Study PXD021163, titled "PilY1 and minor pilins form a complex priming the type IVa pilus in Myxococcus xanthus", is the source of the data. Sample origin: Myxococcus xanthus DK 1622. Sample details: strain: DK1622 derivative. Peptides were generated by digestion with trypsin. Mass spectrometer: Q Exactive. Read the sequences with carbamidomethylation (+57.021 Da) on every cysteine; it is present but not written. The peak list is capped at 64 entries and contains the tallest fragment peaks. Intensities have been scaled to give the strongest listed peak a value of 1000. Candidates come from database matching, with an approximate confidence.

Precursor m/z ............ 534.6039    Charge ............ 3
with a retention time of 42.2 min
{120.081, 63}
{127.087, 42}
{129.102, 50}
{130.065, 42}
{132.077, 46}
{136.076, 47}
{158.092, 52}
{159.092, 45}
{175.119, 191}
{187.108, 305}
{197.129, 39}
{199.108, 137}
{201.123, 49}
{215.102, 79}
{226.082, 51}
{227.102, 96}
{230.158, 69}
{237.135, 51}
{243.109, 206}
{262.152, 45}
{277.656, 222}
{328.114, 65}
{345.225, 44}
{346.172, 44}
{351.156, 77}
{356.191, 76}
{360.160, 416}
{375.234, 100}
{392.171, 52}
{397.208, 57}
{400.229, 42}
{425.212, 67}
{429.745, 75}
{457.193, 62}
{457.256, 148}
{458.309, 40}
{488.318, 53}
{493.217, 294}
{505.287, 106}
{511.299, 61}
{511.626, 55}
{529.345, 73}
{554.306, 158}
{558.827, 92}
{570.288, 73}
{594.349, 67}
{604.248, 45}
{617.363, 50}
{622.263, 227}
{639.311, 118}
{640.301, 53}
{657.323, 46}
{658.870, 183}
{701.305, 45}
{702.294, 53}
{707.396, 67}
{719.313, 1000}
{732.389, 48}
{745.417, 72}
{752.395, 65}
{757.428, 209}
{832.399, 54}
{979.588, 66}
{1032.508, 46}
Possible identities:
* DVNQLSILPETCGR | 0.99
Modified residues: only the fixed ones | Error: +1.2 ppm | Intensity explained: 56% | Cleavages seen: 9 of 13 | Protein match: DUF1302 domain-containing protein (MXAN_2659, Q1D8Z5) | Residues the ladder does not order: D1-V2, N3-L5, C12-G13
Fragment annotation: 719.313 (y(6)), 360.160 (y(6)(2+)), 187.108 (a(2)), 493.217 (y(4)), 622.263 (y(5)), 243.109 (int NQ), 175.119 (y(1)), 199.108 (int PE-28), 639.311 (b(6)-18), 227.102 (int PE), 215.102 (b(2)), 351.156 (y(6)-18(2+)), 356.191 (int NQL), 570.288 (b(5)), 752.395 (b(7)-18), 832.399 (y(7)), 702.294 (y(6)-17), 158.092 (y(1)-17), 392.171 (y(3)), 201.123 (int LS), 1032.508 (y(9)), 657.323 (b(6)), 701.305 (y(6)-18), 604.248 (y(5)-18)